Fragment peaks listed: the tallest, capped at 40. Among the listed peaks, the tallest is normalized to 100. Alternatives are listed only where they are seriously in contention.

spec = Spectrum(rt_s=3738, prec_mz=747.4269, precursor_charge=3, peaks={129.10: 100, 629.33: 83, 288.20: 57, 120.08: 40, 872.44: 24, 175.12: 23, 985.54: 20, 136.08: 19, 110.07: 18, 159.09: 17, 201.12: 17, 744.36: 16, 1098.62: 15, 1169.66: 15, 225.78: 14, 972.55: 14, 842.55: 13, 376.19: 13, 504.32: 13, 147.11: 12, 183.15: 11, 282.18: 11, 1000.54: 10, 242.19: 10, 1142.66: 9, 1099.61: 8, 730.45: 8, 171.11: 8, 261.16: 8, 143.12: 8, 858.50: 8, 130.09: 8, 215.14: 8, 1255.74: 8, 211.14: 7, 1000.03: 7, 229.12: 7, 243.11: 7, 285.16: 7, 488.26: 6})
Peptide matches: {"KLFDLLQNVALIKDPEDLR": 0.99}
Observed mass: 2239.259 Da; Order not fixed by the main ion series: K1-L2, F3-L6, P15-D17
What each peak is: 629.33 (y5+), 288.20 (y2+), 120.08 (F immonium), 872.44 (y7+), 175.12 (y1+), 985.54 (y8+), 201.12 (DL-CO internal), 744.36 (y6+), 1098.62 (y9+), 1169.66 (y10+), 972.55 (b8+), 376.19 (LFD internal), 242.19 (b2+), 1142.66 (b10+), 730.45 (b6+), 171.11 (VA internal), 261.16 (LF internal), 143.12 (VA-CO internal), 858.50 (b7+), 1255.74 (b11+), 1000.03 (y17++), 229.12 (DL internal), 243.11 (QN internal), 285.16 (NVA internal)

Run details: Digestion: trypsin. The peptide ions were fragmented by HCD.